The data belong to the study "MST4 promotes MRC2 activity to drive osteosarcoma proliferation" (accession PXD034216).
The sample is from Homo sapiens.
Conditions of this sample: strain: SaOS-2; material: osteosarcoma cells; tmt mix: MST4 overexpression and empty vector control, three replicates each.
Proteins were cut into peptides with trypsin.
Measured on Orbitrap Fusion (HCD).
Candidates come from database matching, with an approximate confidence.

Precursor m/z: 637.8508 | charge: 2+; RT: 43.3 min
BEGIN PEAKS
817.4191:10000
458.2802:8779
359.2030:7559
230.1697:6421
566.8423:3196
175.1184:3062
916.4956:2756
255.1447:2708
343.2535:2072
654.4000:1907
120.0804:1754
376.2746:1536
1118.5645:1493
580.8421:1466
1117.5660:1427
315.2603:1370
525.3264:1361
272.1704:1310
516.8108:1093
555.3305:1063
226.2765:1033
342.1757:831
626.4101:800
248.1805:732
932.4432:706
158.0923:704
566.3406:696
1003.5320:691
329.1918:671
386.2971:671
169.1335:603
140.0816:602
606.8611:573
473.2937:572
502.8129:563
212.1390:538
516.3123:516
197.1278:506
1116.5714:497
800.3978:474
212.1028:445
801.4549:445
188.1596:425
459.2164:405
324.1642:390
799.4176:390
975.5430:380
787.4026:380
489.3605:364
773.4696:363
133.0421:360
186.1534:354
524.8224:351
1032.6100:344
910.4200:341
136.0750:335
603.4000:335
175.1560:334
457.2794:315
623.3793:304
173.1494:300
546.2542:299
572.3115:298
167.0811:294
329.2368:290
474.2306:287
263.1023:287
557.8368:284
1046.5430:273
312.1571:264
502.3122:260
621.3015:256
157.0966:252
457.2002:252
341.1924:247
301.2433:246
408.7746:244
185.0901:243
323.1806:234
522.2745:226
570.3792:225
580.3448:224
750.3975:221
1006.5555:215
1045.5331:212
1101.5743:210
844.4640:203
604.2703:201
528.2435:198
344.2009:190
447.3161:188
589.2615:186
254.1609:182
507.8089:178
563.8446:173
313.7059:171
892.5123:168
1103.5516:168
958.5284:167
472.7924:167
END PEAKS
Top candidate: (tmt)-LDPVFDSPR
Estimated confidence: almost certain
Formula: C55[13C]4H92N13[15N]O17
Intensity explained: 64%
Protein match: SUN domain-containing protein 1 (SUN1, O94901)
Protein positions: 42-50
Neutral mass: 1273.687 Da
Order taken from the database: none
Labelled peaks: 120.0804 -> imm(F); 157.0966 -> internal SP-CO; 158.0923 -> y1-NH3; 167.0811 -> internal SP-H2O; 169.1335 -> internal PV-CO; 175.1184 -> y1; 185.0901 -> internal SP; 197.1278 -> internal PV; 230.1697 -> cleaved tag; 254.1609 -> y2-H2O; 255.1447 -> y2-NH3; 263.1023 -> internal FD; 272.1704 -> y2; 312.1571 -> internal DPV; 315.2603 -> a1; 341.1924 -> y3-H2O; 342.1757 -> y3-NH3; 343.2535 -> b1; 359.2030 -> y3; 457.2002 -> y4-NH3; 458.2802 -> b2; 474.2306 -> y4; 546.2542 -> internal PVFDS; 555.3305 -> b3; 604.2703 -> y5-NH3; 621.3015 -> y5; 626.4101 -> a4; 654.4000 -> b4; 800.3978 -> y7-NH3; 817.4191 -> y7; 916.4956 -> b6; 932.4432 -> y8; 1003.5320 -> b7